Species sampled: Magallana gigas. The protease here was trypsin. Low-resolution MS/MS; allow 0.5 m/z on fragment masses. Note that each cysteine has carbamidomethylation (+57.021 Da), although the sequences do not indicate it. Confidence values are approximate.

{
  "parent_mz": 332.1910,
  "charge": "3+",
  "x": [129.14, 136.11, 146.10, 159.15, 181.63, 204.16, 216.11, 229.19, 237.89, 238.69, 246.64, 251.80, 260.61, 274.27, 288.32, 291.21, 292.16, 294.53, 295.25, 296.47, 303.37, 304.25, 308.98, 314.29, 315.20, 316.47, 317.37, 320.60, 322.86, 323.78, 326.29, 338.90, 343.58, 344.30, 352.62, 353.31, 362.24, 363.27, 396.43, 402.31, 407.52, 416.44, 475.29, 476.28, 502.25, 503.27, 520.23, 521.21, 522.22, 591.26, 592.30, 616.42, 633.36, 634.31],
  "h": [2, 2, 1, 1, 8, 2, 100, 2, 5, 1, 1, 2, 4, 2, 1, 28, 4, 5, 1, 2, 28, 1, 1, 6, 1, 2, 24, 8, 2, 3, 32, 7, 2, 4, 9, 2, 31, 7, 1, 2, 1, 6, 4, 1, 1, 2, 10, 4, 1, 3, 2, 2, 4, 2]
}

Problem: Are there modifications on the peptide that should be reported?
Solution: No modifications to list.

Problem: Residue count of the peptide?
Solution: It contains 9 residues.

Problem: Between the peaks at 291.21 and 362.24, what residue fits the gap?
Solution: Observed difference: 71.03. Matching residue: alanine (A). Residue mass: 71.04.

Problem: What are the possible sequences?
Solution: YKVEIASGK
Match confidence: 99%

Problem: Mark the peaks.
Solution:
129.14: y(1)-H2O
181.63: y(4)^2
204.16: y(2)
260.61: b(4)^2
291.21: y(3)
317.37: b(5)^2
326.29: precursor-H2O^3
352.62: b(6)^2 or y(7)^2
362.24: y(4)
475.29: y(5)
476.28: y(5) 13C
520.23: b(4)
521.21: b(4) 13C
633.36: b(5)
634.31: b(5) 13C

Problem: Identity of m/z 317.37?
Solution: m/z 317.37 is identified as b(5)^2, representing the first 5 residues (YKVEI), charge 2+.

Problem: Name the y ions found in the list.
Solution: y2, y3, y4 and y5.

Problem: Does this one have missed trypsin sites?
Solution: The enzyme failed to cut after K2, giving a count of 1.